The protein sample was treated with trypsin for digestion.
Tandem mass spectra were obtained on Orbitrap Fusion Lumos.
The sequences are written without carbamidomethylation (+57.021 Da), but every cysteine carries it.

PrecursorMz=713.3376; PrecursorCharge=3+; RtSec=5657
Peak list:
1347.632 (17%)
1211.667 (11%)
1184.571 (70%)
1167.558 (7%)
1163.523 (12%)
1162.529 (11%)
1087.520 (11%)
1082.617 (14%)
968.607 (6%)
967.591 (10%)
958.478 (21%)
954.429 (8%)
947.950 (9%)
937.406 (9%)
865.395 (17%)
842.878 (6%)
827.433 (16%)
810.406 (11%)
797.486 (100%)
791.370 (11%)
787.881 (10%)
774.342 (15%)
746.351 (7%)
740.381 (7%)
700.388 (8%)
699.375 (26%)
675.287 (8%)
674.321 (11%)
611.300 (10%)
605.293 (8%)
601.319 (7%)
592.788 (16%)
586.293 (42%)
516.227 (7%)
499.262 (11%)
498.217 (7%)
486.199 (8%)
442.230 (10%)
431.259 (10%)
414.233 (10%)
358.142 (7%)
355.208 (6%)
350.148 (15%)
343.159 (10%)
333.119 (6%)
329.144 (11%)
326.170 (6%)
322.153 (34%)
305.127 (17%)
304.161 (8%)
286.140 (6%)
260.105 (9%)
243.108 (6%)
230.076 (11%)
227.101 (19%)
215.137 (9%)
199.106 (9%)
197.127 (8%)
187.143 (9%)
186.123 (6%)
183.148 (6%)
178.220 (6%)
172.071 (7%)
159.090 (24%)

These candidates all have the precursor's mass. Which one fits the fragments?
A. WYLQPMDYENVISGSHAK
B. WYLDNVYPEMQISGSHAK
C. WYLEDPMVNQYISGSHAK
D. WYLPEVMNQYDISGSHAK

Selected: B, WYLDNVYPEMQISGSHAK. Counting the matched b and y ions gives 5 for A, 14 for B, 5 for C and 5 for D.

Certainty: secure, 99%
Peak identities:
355.208	y3
499.262	y5
586.293	y6
699.375	y7
827.433	y8
958.478	y9
1087.520	y10
1184.571	y11
592.788	y11^2
1347.632	y12
674.321	y12^2
350.148	b2
791.370	b6
954.429	b7
810.406	y8-17
774.342	b6-17
937.406	b7-17
322.153	a2
199.106	int. PE-28
227.101	int. PE
230.076	int. DN
260.105	int. MQ
329.144	int. DNV
343.159	int. LDN
358.142	int. PEM
442.230	int. LDNV
486.199	int. PEMQ
159.090	imm(W)